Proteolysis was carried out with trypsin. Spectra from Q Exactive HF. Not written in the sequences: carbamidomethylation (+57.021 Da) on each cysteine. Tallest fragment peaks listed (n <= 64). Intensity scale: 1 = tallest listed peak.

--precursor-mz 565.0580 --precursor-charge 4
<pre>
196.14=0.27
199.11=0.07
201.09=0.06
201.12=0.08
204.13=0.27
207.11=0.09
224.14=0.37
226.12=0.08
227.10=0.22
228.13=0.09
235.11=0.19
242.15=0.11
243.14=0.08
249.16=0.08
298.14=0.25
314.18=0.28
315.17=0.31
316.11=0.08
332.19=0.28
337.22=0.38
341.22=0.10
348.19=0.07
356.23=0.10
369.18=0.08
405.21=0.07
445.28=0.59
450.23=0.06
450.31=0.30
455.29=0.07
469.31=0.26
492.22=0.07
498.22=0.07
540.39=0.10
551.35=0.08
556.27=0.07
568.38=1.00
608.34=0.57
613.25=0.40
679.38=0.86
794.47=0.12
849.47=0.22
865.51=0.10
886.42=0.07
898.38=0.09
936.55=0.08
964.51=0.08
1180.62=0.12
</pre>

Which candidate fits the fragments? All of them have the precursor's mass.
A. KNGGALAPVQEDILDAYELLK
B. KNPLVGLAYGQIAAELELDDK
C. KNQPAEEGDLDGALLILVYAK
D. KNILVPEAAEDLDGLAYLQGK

Choose D, KNILVPEAAEDLDGLAYLQGK.

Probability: 0.99
Labelled peaks: {"199.11": "int. PE-CO", "201.09": "int. EA", "204.13": "y2", "207.11": "int. AY-CO", "226.12": "b2-NH3", "227.10": "int. PE", "228.13": "int. NI", "235.11": "int. AY", "242.15": "int. LQ", "243.14": "b2", "298.14": "int. PEA", "314.18": "y3-H2O", "315.17": "y3-NH3", "316.11": "int. AED", "332.19": "y3", "341.22": "int. NIL", "348.19": "int. LAY", "356.23": "b3", "369.18": "int. PEAA", "405.21": "int. YLQ", "445.28": "y4", "469.31": "b4", "498.22": "int. PEAAE", "540.39": "a5", "551.35": "b5-NH3", "568.38": "b5", "608.34": "y5", "613.25": "int. PEAAED", "679.38": "y6", "794.47": "b7", "849.47": "y8", "865.51": "b8", "936.55": "b9", "964.51": "y9", "1180.62": "b11"}